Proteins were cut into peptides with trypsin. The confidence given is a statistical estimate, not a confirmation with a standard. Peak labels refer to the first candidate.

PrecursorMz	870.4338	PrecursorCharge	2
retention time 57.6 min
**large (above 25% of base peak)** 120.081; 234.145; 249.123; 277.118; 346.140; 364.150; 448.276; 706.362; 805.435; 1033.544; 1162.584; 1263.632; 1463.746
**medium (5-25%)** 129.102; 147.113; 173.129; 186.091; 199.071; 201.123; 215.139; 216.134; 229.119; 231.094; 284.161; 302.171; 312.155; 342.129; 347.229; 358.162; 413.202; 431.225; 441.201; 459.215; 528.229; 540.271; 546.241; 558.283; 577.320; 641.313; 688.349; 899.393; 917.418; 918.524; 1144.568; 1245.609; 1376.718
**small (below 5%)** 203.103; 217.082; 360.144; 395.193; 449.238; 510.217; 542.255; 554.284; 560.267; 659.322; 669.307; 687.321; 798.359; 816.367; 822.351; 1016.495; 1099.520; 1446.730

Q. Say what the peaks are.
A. 147.11 (y1 +K), 234.15 (y2 +S), 347.23 (y3 +I), 448.28 (y4 +T), 577.32 (y5 +E), 706.36 (y6 +E), 805.44 (y7 +V), 1033.54 (y9 +DL), 1162.58 (y10 +E), 1263.63 (y11 +T), 1376.72 (y12 +L), 1463.75 (y13 +S), 277.12 (b2 +FE), 364.15 (b3 +S), 822.35 (b7), 129.10 (y1-H2O), 216.13 (y2-H2O), 688.35 (y6-H2O), 1144.57 (y10-H2O), 1446.73 (y13-NH3), 346.14 (b3-H2O), 560.27 (b5-H2O), 917.42 (b8-H2O), 1016.50 (b9-H2O), 249.12 (a2), 173.13 (int(SL-CO)), 199.07 (int(ES-H2O)), 201.12 (int(SL)), 203.10 (int(TE-CO)), 215.14 (int(LT)), 217.08 (int(ES)), 229.12 (int(DL)), 231.09 (int(TE)), 284.16 (int(SLT-H2O)), 302.17 (int(SLT)), 342.13 (int(EET-H2O)), 358.16 (int(EDL)), 360.14 (int(EET)), 459.22 (int(LTED)), 120.08 (Imm-F)

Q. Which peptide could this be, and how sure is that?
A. FESLTEDLVEETISK (prob. 0.99)

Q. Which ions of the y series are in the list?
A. y1, y2, y3, y4, y5, y6, y7, y9, y10, y11, y12 and y13.

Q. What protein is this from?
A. Chaperone protein DnaK (dnaK, Q9ZMW4, Helicobacter pylori), residues 299 to 313.

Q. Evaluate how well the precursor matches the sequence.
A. We calculate m/z 870.4329, so the error is +1.0 ppm.

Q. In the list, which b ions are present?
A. b2, b3 and b7.